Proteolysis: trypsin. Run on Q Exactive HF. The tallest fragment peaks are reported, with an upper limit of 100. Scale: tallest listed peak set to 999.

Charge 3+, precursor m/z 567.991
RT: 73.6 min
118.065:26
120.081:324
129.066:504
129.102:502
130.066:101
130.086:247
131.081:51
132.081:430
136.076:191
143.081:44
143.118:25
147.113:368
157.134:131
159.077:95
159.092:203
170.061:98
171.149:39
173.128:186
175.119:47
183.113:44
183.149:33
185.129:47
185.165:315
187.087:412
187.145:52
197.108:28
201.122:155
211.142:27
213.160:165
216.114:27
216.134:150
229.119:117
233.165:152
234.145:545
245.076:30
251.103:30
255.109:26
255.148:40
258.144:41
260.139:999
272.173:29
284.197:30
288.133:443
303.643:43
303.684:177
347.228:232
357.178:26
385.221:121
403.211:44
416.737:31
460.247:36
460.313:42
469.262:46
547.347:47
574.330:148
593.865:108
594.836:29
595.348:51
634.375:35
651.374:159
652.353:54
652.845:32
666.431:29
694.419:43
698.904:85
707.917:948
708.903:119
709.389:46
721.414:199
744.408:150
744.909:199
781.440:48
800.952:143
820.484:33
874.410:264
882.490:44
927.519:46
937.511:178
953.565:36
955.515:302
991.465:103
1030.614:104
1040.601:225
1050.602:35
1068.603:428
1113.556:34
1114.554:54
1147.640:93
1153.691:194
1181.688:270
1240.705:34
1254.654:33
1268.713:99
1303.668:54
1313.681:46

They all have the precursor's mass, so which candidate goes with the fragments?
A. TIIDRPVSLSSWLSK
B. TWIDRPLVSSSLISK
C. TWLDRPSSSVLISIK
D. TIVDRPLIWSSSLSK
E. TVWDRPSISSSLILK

Best fit: B
Counting the matched b and y ions gives 6 for A, 16 for B, 9 for C, 7 for D and 5 for E.

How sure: very strong, 99%
Matched peaks:
| m/z | ion |
|---|---|
| 147.113 | y1 +K |
| 234.145 | y2 +S |
| 347.228 | y3 +I |
| 460.313 | y4 +L |
| 547.347 | y5 +S |
| 634.375 | y6 +S |
| 721.414 | y7 +S |
| 820.484 | y8 +V |
| 1030.614 | y10 +PL |
| 593.865 | y11^2 +R |
| 651.374 | y12^2 +D |
| 707.917 | y13^2 +I |
| 800.952 | y14^2 +W |
| 288.133 | b2 +TW |
| 882.490 | b7 |
| 1068.603 | b9 +VS |
| 129.102 | y1-H2O |
| 130.086 | y1-NH3 |
| 216.134 | y2-H2O |
| 698.904 | y13-H2O^2 |
| 260.139 | a2 |
| 173.128 | internal SL-CO |
| 183.113 | internal SL-H2O |
| 183.149 | internal PL-CO |
| 185.165 | internal LV-CO |
| 201.122 | internal SL |
| 211.142 | internal PL |
| 213.160 | internal LV |
| 229.119 | internal ID |
| 385.221 | internal IDR |
| 159.092 | imm. W |